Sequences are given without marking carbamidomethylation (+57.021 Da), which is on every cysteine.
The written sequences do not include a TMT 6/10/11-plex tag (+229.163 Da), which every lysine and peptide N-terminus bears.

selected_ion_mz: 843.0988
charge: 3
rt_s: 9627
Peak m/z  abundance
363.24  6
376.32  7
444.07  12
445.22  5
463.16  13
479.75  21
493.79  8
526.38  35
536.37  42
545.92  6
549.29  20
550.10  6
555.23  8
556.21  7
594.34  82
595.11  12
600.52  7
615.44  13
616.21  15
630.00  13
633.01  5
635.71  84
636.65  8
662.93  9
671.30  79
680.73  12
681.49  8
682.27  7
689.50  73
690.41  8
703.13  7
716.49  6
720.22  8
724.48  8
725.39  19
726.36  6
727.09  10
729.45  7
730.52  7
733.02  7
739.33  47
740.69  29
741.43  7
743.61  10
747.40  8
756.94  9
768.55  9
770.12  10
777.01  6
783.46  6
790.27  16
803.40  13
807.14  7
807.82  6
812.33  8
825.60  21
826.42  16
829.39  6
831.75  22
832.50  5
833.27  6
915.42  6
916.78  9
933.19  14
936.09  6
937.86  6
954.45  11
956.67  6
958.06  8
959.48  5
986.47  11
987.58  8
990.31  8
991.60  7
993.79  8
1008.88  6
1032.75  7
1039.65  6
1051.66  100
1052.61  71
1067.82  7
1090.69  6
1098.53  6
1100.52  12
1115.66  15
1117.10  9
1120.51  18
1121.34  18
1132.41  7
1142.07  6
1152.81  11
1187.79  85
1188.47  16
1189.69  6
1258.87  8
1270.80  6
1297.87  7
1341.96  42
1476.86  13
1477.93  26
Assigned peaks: {"y8²⁺": 526.38, "y4": 549.29, "y4 M+1": 550.10, "b9²⁺": 616.21, "b10²⁺": 689.50, "b11²⁺": 739.33, "b5-H2O": 783.46, "y13²⁺": 807.14, "y6": 825.60, "y7": 954.45, "b7": 986.47, "b7 M+1": 987.58, "y8": 1051.66, "y8 M+1": 1052.61, "y18²⁺": 1100.52, "b8": 1115.66, "b17²⁺": 1120.51, "y10": 1297.87, "b11": 1476.86}
Possible peptides:
* VLIMDNAEDM[+15.9949]VPEYLNFIR (90%)
Molecular formula: C110[13C]4H180N25[15N]O34S2 | Error: +1.8 ppm | Intensity explained: 31% | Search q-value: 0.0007 | Precursor neutral mass: 2526.275 Da | Order taken from the database: L2-N6, Y14-L15, N16-F17, I18-R19

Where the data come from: Species sampled: Paratrimastix pyriformis. Experimental condition: material: cells; tmt channels: differential centrifugation subcellular fractions (LOPIT). Digestion was done with trypsin. Mass spectrometer: Orbitrap Fusion. Fragmentation method: CID. Expect fragment mass errors of up to 0.5 m/z.